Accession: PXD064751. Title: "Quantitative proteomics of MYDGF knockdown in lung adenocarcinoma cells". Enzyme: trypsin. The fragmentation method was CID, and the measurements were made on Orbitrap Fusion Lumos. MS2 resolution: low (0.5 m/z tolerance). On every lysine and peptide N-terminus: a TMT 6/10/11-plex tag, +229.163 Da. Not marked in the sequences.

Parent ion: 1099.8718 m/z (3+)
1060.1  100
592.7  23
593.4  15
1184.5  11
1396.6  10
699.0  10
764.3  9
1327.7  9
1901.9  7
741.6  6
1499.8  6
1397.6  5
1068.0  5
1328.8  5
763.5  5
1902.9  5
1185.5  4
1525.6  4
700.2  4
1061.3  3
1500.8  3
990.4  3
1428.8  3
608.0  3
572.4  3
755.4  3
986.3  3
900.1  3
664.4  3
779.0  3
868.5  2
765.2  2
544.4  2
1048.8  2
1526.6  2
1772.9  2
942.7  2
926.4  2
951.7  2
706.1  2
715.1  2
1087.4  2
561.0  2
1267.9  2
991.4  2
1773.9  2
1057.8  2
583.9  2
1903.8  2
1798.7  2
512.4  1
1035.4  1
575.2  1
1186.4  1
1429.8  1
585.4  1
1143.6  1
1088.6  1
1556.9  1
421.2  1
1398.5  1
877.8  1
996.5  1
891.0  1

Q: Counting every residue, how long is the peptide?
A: Residue count: 28.

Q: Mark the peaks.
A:
764.3 → y6+
990.4 → y8+
1087.4 → y9+
544.4 → y9++
1184.5 → y10+
592.7 → y10++
1396.6 → y12+
699.0 → y12++
1525.6 → y13+
1798.7 → y16+
900.1 → y16++
755.4 → b5+
868.5 → b6+
996.5 → b7+
1143.6 → b8+
1327.7 → b10+
1428.8 → b11+
1499.8 → b12+
1772.9 → b15+
1901.9 → b16+
951.7 → b16++
926.4 → y17-H2O++
942.7 → b16-H2O++
765.2 → y6+ isotope
991.4 → y8+ isotope
1088.6 → y9+ isotope
1185.5 → y10+ isotope
1397.6 → y12+ isotope
1429.8 → b11+ isotope
1500.8 → b12+ isotope
1526.6 → y13+ isotope
1773.9 → b15+ isotope
1902.9 → b16+ isotope

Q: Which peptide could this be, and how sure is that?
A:
1) NLQGLLQM[Oxidation]AITAGSEEPDPPPEPM[Oxidation]SEER | 99%

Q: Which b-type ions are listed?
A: b5, b6, b7, b8, b10, b11, b12, b15 and b16.

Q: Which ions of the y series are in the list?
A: y6, y8, y9, y10, y12, y13 and y16.

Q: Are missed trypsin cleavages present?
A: None were missed.